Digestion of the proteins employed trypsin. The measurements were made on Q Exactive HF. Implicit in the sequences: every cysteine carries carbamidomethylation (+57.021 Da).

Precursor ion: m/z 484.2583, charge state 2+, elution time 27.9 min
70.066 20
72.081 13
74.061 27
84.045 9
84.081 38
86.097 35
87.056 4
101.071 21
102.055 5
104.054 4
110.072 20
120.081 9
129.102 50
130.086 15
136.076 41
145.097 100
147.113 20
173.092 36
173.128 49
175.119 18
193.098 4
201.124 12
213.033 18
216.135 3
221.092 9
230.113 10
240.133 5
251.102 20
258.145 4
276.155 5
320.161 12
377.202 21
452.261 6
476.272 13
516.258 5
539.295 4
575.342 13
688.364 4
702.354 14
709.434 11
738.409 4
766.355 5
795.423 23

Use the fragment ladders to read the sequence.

The precursor ion (m/z 484.2583, charge 2+) has a neutral mass of 966.502 Da.

The y ladder begins at 19.018 (water plus a proton) and is read from the C-terminus:
y1 147.113: +128.095 = K
y2 276.155: +129.042 = E
y3 377.202: +101.047 = T
y4 476.272: +99.070 = V
y5 575.342: +99.070 = V
y6 738.409: +163.067 = Y
y7 795.423: +57.014 = G
Step from the last y ion to MH+: 172.09 = maybe A + T; order not shown

b series read N-terminus first; origin at a proton (1.007):
b2 173.092: +172.085 = maybe A + T; order not shown
b3 230.113: +57.021 = G

That gives [gap 172.085]GYVVTEK; these steps do not settle the rest.

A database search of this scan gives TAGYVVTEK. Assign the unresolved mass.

TA weighs 172.085, for the gap of 172.085.
The peptide's calculated mass is 966.502 Da.

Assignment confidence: 0.99
Fragment assignments: y1 = 147.113, y2 = 276.155, y3 = 377.202, y4 = 476.272, y5 = 575.342, y6 = 738.409, y7 = 795.423, b2 = 173.092, b3 = 230.113, y1-H2O = 129.102, y1-NH3 = 130.086, y2-H2O = 258.145, a1 = 74.061, a2 = 145.097, internal VT-CO = 173.128, internal GY-CO = 193.098, internal VT = 201.124, internal GY = 221.092, internal GYV = 320.161, Imm-V = 72.081, Imm-E-H2O = 84.045, Imm-K-NH3 = 84.081, Imm-E = 102.055, Imm-Y = 136.076